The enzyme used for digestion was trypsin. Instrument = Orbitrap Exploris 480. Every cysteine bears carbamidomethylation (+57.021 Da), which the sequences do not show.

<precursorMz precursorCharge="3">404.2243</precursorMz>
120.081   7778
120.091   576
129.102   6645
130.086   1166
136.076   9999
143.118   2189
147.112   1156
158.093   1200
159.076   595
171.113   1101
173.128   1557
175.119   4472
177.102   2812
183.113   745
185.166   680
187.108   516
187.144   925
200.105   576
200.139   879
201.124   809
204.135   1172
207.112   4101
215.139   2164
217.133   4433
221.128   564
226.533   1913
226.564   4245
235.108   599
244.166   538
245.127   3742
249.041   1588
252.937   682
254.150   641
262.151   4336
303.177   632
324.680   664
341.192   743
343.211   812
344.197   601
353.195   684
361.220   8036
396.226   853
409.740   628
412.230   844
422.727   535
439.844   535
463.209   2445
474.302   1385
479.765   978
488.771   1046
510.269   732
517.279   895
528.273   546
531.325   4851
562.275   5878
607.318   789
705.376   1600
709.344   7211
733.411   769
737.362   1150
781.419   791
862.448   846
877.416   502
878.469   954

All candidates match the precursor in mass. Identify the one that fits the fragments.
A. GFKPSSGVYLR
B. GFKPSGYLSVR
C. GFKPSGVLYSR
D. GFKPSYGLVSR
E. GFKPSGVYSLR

Chosen: D (GFKPSYGLVSR). For the b and y ions, the match counts are 4 for A, 7 for B, 5 for C, 9 for D and 4 for E.

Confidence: very high, 99%
Fragment matches: 120.081: immonium F | 136.076: immonium Y | 143.118: int. GL-CO | 158.093: y1-NH3 | 171.113: int. GL | 175.119: y1 | 177.102: a2 | 187.108: int. VS | 207.112: b4-NH3++ | 245.127: y2-NH3 | 262.151: y2 | 343.211: y3-H2O | 344.197: y3-NH3 | 361.220: y3 | 412.230: b4-H2O | 474.302: y4 | 510.269: b10-NH3++ | 517.279: b5 | 531.325: y5 | 737.362: b7 | 781.419: y7 | 878.469: y8